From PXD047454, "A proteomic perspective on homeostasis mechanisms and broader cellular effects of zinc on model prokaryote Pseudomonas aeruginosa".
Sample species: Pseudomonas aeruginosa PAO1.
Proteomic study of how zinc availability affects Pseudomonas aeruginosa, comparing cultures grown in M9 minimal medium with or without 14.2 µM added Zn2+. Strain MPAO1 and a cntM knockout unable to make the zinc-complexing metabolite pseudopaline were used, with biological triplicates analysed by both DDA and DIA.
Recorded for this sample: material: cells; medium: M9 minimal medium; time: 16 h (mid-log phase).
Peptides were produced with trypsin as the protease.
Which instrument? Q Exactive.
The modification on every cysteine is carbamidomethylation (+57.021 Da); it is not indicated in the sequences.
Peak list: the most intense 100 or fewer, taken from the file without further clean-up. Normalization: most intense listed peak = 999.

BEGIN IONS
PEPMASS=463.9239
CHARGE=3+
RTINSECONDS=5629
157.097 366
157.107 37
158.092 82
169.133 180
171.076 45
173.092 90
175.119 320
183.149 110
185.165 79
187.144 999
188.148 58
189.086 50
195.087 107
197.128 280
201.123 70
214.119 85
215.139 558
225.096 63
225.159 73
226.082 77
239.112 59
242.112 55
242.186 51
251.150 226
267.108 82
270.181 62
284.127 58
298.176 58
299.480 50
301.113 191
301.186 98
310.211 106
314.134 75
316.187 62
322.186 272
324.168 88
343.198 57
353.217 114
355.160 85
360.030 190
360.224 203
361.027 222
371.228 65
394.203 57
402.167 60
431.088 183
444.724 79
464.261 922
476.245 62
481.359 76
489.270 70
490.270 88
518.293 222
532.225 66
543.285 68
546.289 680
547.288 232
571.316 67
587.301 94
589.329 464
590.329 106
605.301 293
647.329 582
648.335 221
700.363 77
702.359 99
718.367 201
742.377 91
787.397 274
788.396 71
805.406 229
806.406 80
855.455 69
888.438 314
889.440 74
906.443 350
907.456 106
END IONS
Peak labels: 360.224 y3; 489.270 y4; 546.289 y5; 647.329 y6; 324.168 y6^2; 718.367 y7; 805.406 y8; 906.443 y9; 157.097 b2; 270.181 b3; 371.228 b4; 343.198 y3-17; 700.363 y7-18; 787.397 y8-18; 394.203 y8-18^2; 888.438 y9-18; 444.724 y9-18^2; 353.217 b4-18; 242.186 a3; 298.176 int. TIT-18; 301.113 int. GEN; 316.187 int. TIT; 547.288 y5+i; 648.335 y6+i; 788.396 y8-18+i; 806.406 y8+i; 889.440 y9-18+i
Suggested sequence: GVLTITSATGENVK [very strong]
PTMs: none | Molecular formula: C59H104N16O22 | Precursor error: -0.9 ppm | Share of listed intensity explained: 38% | Observed mass: 1388.750 Da